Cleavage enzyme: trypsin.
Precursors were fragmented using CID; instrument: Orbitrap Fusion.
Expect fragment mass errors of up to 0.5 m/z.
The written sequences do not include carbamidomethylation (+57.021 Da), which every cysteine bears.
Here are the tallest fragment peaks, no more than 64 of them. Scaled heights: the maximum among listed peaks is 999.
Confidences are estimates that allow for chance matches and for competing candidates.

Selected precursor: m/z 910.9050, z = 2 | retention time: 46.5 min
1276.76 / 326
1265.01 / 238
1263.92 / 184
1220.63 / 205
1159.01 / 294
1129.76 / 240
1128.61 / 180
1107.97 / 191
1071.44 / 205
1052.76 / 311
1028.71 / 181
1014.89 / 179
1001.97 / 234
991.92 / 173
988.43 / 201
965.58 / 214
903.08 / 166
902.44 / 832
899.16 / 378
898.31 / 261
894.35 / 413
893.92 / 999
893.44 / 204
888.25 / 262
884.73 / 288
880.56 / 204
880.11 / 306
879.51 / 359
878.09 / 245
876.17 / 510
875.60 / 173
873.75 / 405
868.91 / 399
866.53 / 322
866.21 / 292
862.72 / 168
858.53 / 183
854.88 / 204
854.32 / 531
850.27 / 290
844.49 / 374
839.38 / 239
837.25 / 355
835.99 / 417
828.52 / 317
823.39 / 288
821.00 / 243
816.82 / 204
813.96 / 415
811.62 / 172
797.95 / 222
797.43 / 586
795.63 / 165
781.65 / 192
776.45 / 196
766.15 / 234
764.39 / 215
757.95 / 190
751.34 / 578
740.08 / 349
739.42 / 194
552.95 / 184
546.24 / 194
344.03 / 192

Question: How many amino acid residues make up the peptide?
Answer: It contains 15 residues.

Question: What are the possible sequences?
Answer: NNDSDFYVDFAKEEK
P(correct): 0.99
Also possible: none found

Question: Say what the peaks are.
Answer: 751.34 [y6], 866.53 [y7], 965.58 [y8], 1128.61 [y9], 739.42 [y12^2+], 854.32 [y14^2+], 344.03 [b3], 546.24 [b5]